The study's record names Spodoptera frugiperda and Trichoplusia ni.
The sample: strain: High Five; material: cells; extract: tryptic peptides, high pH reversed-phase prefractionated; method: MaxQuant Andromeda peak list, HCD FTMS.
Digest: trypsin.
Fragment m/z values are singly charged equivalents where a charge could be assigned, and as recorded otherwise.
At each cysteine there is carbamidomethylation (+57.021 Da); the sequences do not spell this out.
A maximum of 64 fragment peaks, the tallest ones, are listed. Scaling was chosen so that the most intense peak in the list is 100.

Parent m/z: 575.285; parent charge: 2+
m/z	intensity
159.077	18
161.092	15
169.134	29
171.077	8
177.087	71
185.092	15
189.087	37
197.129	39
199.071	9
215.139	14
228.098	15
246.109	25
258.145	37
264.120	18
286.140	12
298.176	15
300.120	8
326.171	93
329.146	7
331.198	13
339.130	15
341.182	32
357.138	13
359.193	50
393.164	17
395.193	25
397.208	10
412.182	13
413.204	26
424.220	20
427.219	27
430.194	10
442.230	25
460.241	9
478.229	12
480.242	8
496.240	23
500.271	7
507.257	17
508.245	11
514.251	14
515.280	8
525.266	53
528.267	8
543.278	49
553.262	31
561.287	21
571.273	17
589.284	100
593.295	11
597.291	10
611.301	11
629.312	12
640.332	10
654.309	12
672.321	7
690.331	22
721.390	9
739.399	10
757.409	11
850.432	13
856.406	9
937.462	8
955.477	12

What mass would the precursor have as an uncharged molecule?
1148.555 Da, calculated as (m/z − 1.00728) × 2.

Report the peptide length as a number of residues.
Number of residues: 12.

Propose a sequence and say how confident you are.
SGITTTPVESTG
Assignment confidence: confident

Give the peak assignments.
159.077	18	y2-H2O
161.092	15	internal ST-CO
169.134	29	internal PV-CO
171.077	8	internal ST-H2O
177.087	71	y2
185.092	15	unassigned
189.087	37	internal ST
197.129	39	internal PV
199.071	9	unassigned
215.139	14	internal IT
228.098	15	unassigned
246.109	25	y3-H2O
258.145	37	b3
264.120	18	y3
286.140	12	unassigned
298.176	15	internal TPV
300.120	8	unassigned
326.171	93	internal PVE
329.146	7	unassigned
331.198	13	a4
339.130	15	unassigned
341.182	32	b4-H2O
357.138	13	unassigned
359.193	50	b4
393.164	17	y4
395.193	25	unassigned
397.208	10	unassigned
412.182	13	unassigned
413.204	26	internal PVES
424.220	20	unassigned
427.219	27	internal TPVE
430.194	10	unassigned
442.230	25	b5-H2O
460.241	9	b5
478.229	12	unassigned
480.242	8	unassigned
496.240	23	unassigned
500.271	7	unassigned
507.257	17	unassigned
508.245	11	unassigned
514.251	14	internal PVEST
515.280	8	unassigned
525.266	53	unassigned
528.267	8	unassigned
543.278	49	b6-H2O
553.262	31	unassigned
561.287	21	b6
571.273	17	y6-H2O
589.284	100	y6
593.295	11	unassigned
597.291	10	unassigned
611.301	11	unassigned
629.312	12	unassigned
640.332	10	b7-H2O
654.309	12	unassigned
672.321	7	y7-H2O
690.331	22	y7
721.390	9	unassigned
739.399	10	b8-H2O
757.409	11	b8
850.432	13	unassigned
856.406	9	unassigned
937.462	8	unassigned
955.477	12	b10-H2O